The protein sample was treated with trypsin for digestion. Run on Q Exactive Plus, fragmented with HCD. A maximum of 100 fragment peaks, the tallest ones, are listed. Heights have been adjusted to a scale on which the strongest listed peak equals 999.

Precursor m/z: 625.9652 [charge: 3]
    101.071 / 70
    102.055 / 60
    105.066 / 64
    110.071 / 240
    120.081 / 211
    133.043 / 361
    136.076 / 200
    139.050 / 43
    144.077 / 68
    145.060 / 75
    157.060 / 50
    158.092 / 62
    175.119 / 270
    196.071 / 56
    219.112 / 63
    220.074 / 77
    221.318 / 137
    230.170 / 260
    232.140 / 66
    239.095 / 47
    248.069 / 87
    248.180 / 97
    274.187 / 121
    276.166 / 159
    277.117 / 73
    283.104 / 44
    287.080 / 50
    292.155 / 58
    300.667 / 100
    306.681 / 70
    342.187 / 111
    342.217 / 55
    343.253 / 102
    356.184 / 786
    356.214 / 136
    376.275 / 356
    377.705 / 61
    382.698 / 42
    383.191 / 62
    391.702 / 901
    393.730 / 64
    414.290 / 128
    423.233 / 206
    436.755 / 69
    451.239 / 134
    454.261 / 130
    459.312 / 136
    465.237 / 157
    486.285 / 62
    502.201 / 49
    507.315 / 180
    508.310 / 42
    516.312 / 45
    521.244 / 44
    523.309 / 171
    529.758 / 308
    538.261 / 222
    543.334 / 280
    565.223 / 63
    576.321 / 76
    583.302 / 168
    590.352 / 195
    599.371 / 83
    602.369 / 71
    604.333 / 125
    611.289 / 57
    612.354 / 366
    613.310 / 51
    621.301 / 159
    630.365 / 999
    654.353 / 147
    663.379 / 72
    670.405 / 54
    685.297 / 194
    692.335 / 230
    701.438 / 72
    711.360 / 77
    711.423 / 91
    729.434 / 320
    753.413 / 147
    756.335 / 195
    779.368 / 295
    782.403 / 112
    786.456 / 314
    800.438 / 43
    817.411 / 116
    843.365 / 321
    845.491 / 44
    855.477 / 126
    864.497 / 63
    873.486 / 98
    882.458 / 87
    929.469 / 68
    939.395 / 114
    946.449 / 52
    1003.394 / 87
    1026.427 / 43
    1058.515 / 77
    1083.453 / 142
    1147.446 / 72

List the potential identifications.
[TMT6plex]-LAESVGSC[Carbamidomethyl]SAM[Oxidation]DFTR
Estimated confidence: almost certain, 99%
Runners-up: n/a

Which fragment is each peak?
630.365 [b4], 612.354 [b4-H2O], 133.043 [imm C(cam)], 843.365 [y7], 729.434 [b5], 786.456 [b6], 779.368 [y7-CH4SO], 543.334 [b3], 175.119 [y1], 230.170 [tag ion], 692.335 [y6-CH4SO], 538.261 [y4], 120.081 [imm F], 423.233 [y3], 756.335 [y6], 685.297 [y5], 276.166 [y2], 621.301 [y5-CH4SO], 1083.453 [y10-CH4SO], 414.290 [b2], 855.477 [b7-H2O], 939.395 [y8-CH4SO], 343.253 [b1], 873.486 [b7], 711.423 [b5-H2O], 1003.394 [y8], 701.438 [a5], 1147.446 [y10], 602.369 [a4], 565.223 [y10-H2O(2+)], 158.092 [y1-NH3], 102.055 [imm E], 502.201 [y8(2+)], 845.491 [a7], 1026.427 [y9-CH4SO]
Another precursor seems to contribute: [TMT6plex]-SHEQAFEYMM[Oxidation]K[TMT6plex]/3 at m/z 625.64, with 376.275 [y1], 454.261 [b2], 523.309 [y2], 583.302 [b3], 654.353 [y3], 711.360 [b4], 782.403 [b5], 817.411 [y4], 929.469 [b6], 946.449 [y5], 1058.515 [b7]